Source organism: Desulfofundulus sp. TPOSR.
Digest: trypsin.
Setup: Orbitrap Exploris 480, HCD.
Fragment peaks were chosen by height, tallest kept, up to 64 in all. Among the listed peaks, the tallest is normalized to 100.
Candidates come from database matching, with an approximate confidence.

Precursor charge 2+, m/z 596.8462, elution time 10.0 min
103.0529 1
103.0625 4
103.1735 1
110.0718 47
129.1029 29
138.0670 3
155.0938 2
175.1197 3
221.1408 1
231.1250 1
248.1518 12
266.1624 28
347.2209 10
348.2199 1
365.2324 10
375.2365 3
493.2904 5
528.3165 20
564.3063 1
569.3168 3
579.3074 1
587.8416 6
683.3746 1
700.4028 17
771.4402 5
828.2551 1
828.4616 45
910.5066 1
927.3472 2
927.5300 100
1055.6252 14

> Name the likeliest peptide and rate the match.
HKVGAPVEISR 99%

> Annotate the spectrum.
110.0718 (imm(H)), 175.1197 (y1), 248.1518 (b2-H2O), 266.1624 (b2), 347.2209 (b3-H2O), 365.2324 (b3), 375.2365 (y3), 493.2904 (b5), 528.3165 (y10^2), 587.8416 (p-H2O^2), 683.3746 (y6-NH3), 700.4028 (y6), 771.4402 (y7), 828.4616 (y8), 910.5066 (y9-NH3), 927.5300 (y9), 1055.6252 (y10)

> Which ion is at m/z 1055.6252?
The peak at m/z 1055.6252 belongs to y10, i.e. the last 10 residues (KVGAPVEISR), charge 1+.

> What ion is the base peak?
The signal at m/z 927.5300 corresponds to y9, namely the last 9 residues (VGAPVEISR), charge 1+.

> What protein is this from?
Homoserine dehydrogenase (SAMN02745219_03400, A0A1M6MCQ2, Desulfofundulus thermosubterraneus), residues 32 to 42.

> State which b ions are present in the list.
b2, b3 and b5.